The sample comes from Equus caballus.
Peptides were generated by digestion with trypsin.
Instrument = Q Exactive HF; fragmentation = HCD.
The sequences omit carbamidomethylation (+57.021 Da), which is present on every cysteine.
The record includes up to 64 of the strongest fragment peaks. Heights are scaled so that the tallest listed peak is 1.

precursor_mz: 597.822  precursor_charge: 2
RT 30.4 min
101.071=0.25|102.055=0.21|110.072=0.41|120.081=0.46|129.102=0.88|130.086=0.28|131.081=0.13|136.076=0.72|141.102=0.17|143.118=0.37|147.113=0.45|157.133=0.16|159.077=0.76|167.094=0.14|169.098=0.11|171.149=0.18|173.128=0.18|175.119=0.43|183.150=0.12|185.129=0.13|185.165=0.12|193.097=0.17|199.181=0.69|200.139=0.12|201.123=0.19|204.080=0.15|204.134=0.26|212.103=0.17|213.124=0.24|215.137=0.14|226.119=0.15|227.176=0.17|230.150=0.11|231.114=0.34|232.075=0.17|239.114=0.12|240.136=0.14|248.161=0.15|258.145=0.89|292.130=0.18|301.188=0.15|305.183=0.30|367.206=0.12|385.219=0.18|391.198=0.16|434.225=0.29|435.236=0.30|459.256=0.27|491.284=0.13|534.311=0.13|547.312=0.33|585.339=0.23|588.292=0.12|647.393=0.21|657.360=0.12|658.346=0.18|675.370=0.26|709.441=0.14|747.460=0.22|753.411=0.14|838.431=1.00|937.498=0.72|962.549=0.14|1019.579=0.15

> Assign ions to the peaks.
147.11 is y1; 248.16 is y2; 305.18 is y3; 434.23 is y4; 547.31 is y5; 675.37 is y6; 838.43 is y7; 937.50 is y8; 159.08 is b2; 258.15 is b3; 129.10 is y1-H2O; 130.09 is y1-NH3; 657.36 is y6-H2O; 658.35 is y6-NH3; 240.14 is b3-H2O; 131.08 is a2; 230.15 is a3; 391.20 is VYQ internal; 101.07 is Imm-Q; 102.06 is Imm-E; 136.08 is Imm-Y

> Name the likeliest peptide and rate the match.
TGVVYQIEGTK, high

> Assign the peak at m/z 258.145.
What appears at m/z 258.145 is b3, namely the first 3 residues (TGV), charge 1+.

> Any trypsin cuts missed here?
Missed sites: 0.

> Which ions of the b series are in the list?
b2 and b3.

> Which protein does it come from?
Soluble calcium-activated nucleotidase 1 (CANT1, A0A3Q2IF61), residues 218 to 228.